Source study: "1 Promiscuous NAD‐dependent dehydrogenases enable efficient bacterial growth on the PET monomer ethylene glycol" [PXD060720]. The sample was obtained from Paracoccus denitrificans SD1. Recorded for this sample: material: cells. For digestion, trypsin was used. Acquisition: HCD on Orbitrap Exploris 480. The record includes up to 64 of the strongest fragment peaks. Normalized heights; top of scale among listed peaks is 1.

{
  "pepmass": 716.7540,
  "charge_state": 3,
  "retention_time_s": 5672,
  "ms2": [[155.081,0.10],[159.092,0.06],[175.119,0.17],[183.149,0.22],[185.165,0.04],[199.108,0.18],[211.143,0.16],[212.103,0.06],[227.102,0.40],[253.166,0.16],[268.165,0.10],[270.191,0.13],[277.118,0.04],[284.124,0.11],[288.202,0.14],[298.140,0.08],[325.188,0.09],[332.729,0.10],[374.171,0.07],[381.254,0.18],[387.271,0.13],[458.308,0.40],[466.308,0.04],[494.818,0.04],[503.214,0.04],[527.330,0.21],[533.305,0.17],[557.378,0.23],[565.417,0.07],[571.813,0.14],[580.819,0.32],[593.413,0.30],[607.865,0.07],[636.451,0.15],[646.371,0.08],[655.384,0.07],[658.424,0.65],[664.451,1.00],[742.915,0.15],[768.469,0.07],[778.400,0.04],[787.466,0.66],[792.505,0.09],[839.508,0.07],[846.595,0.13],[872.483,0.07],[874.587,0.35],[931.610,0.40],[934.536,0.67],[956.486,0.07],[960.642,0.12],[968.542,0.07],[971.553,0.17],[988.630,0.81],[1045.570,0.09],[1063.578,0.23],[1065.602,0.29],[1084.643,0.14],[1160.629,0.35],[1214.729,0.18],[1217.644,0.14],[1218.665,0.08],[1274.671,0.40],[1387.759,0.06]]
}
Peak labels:
664.451  b6
988.630  b10
934.536  y8
787.466  y7
658.424  y6
458.308  y4
931.610  b9
1274.671  y12
227.102  internal PE
1160.629  y10
874.587  b8
580.819  y10 2+
593.413  b5
1063.578  y9
557.378  y5
183.149  internal PL-CO
381.254  b7 2+
1214.729  b12
199.108  internal PE-CO
175.119  y1
253.166  b2-NH3
211.143  internal PL
742.915  y14 2+
636.451  a6
1217.644  y11
571.813  y10-H2O 2+
288.202  y2
846.595  a8
387.271  y3
270.191  b2
284.124  internal GPE
268.165  internal PLG
332.729  b6 2+
155.081  internal GP
325.188  internal PLGG
1045.570  y9-H2O
374.171  internal PEF
607.865  b12 2+
565.417  a5
1387.759  y13
212.103  internal GGP
494.818  b10 2+
277.118  internal EF
466.308  b9 2+
503.214  internal PEFE
Best hit: IRPLLAPLGGPEFETVAVIR (prob. 0.99)
Modifications: none
Molecular formula: C100H166N26O26
Precursor mass error: -3.0 ppm
Bond coverage: 16 of 19
Precursor neutral mass: 2147.240 Da
Residues the ladder does not order: I1-R2, P3-L5
Likely co-fragmented peptide: KISFEIPGVLPEAIQPVGVR, charge 3, m/z 717.09; its peaks: y5 527.330, y6 655.384, y7 768.469, y8 839.508, b8 872.483, b9 971.553, y10 1065.602, b10 1084.643